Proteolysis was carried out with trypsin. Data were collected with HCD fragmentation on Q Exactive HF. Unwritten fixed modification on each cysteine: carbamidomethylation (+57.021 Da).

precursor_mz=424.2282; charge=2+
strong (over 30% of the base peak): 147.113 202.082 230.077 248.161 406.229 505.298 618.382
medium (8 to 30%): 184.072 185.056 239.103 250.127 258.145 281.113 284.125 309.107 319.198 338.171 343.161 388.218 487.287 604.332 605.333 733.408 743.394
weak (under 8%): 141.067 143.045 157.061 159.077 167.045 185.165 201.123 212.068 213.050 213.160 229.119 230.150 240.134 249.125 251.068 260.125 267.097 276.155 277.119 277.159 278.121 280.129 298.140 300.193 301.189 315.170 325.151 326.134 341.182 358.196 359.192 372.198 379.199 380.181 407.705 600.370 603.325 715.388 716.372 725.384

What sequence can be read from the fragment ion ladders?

At charge 2+, a precursor m/z of 424.2282 gives a neutral mass of 846.442 Da.

y fragments, read from the C-terminus, starting with one water and one proton (19.018):
y1 147.113: +128.095 = K
y2 248.161: +101.048 = T
y3 319.198: +71.037 = A
y4 406.229: +87.031 = S
y5 505.298: +99.069 = V
y6 618.382: +113.084 = L/I
y7 733.408: +115.026 = D
Gap between the last y ion and the whole peptide (MH+): 114.04 = N

b ladder, read from the N-terminal end, beginning with a proton (1.007):
b2 230.077: +229.070 = a gap that could be D + N
b3 343.161: +113.084 = L/I

The assignment is NDLVSATK, and calculation gives its mass as 846.445 Da. The mass differences alone cannot distinguish L from I.

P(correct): 0.99
Explained peaks:
147.11: y1
248.16: y2
319.20: y3
406.23: y4
505.30: y5
618.38: y6
733.41: y7
230.08: b2
343.16: b3
230.15: y2-H2O
301.19: y3-H2O
388.22: y4-H2O
487.29: y5-H2O
600.37: y6-H2O
212.07: b2-H2O
213.05: b2-NH3
325.15: b3-H2O
326.13: b3-NH3
202.08: a2
315.17: a3
141.07: internal-SA-H2O
159.08: internal-SA
185.17: internal-LV-CO
201.12: internal-DL-CO
213.16: internal-LV
229.12: internal-DL
240.13: internal-VSA-H2O
258.15: internal-VSA
260.13: internal-SAT
300.19: internal-LVS
359.19: internal-VSAT